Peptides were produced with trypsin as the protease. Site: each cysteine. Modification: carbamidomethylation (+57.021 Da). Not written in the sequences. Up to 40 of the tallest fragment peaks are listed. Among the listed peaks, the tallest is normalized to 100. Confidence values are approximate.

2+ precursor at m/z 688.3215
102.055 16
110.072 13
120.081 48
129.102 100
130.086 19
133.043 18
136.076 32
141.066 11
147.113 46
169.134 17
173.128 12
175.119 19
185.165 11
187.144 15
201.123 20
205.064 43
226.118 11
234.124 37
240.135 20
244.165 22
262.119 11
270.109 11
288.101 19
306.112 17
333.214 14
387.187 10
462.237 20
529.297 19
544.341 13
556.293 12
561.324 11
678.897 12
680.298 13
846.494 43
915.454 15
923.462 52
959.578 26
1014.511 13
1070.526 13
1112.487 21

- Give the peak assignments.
  147.113,y1 +K
244.165,y2 +P
923.462,y7
462.237,y7(2+)
1070.526,y8 +F
205.064,b2 +M[+15.9949]G
306.112,b3 +T
129.102,y1-18
130.086,y1-17
141.066,b2-64
288.101,b3-18
120.081,imm. F
136.076,imm. Y

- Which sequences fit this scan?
  M[+15.9949]GTFPQYQYPK (confidence 99%)

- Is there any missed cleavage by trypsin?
  No missed cleavages.

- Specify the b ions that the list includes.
  b2 and b3.